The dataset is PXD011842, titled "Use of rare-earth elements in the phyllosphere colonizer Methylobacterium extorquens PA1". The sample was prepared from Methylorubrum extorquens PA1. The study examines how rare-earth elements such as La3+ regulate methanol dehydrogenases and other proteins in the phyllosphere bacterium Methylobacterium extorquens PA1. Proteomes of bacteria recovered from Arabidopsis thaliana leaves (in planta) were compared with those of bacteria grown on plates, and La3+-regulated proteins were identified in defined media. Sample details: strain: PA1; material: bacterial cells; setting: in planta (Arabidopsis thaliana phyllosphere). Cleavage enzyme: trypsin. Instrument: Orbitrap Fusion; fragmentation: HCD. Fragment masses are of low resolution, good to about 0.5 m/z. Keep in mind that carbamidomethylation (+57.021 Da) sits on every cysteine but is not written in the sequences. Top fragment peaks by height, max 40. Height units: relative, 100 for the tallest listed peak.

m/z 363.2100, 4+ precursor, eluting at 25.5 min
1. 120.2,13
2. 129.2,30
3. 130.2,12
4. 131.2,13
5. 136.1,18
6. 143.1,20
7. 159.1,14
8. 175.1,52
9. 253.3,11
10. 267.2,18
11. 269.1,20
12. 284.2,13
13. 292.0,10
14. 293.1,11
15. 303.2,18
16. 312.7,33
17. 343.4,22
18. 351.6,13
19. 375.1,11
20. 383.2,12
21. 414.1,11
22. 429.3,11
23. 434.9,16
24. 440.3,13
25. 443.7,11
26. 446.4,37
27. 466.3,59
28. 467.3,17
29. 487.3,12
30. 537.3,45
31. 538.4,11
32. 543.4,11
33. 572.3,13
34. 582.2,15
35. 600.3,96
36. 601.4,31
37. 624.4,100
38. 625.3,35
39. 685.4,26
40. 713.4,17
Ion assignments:
624.4: y5
466.3: y3
175.1: y1
537.3: y4
446.4: y12^3
625.3: y5 iso1
312.7: y5^2
269.1: y4^2 or b5-H2O^2
136.1: immonium Y
303.2: y2
713.4: b7
467.3: y3 iso1
383.2: b3
538.4: y4 iso1
Candidates:
1. ILRDGTGLSAYKR	0.99
Modified residues: none; Elemental formula: C63H108N20O19; Calculated monoisotopic mass: 1448.8100 Da; Matched intensity: 50%; Bonds covered: 8 of 12; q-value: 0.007; Precursor neutral mass: 1448.811 Da; Stretches of unproven order: L2-R3, D4-G7